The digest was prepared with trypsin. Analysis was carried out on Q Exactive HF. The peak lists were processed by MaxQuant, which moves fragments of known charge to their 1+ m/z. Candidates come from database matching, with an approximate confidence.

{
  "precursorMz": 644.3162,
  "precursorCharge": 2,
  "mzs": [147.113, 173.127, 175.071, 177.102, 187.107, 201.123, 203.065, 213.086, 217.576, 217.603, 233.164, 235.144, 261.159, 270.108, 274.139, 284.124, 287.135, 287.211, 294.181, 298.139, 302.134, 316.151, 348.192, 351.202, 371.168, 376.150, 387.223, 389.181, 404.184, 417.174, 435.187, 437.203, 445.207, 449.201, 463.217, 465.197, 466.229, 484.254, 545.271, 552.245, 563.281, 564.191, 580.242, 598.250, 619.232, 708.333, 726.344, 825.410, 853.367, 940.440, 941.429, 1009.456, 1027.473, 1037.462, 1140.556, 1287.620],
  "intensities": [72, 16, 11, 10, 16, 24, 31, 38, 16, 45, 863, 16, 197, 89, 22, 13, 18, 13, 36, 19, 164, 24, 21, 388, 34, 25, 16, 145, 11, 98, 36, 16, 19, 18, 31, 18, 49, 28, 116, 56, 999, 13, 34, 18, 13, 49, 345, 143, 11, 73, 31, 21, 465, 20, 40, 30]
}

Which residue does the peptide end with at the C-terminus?
Lysine, symbol K.

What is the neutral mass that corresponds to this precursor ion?
(m/z − 1.00728) × 2 = 1286.618 Da.

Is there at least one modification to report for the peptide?
Nope.

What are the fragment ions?
147.11 = y1+, 173.13 = int(LS-CO), 175.07 = int(SD-CO), 201.12 = int(LS), 203.07 = int(SD), 213.09 = int(PD), 233.16 = a2+, 261.16 = b2+, 270.11 = int(PDG), 284.12 = int(SDV-H2O), 294.18 = y2+, 298.14 = int(LSD-H2O), 302.13 = int(SDV), 316.15 = int(LSD), 348.19 = b3+, 351.20 = y3+, 376.15 = int(YPD), 417.17 = int(PDGF), 445.21 = b4-H2O+, 449.20 = y4-NH3+, 463.22 = b4+, 465.20 = int(SDVY), 466.23 = y4+, 545.27 = y5-H2O+, 563.28 = y5+, 708.33 = y6-H2O+, 726.34 = y6+, 825.41 = y7+, 940.44 = y8+, 1009.46 = y9-H2O+, 1027.47 = y9+, 1140.56 = y10+, 1287.62 = p+

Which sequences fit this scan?
FLSDVYPDGFK (confidence 99%)

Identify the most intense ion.
The ion y5+ accounts for m/z 563.281: the last 5 residues (PDGFK), charge 1+.

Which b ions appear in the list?
b2, b3 and b4.

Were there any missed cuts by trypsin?
Zero.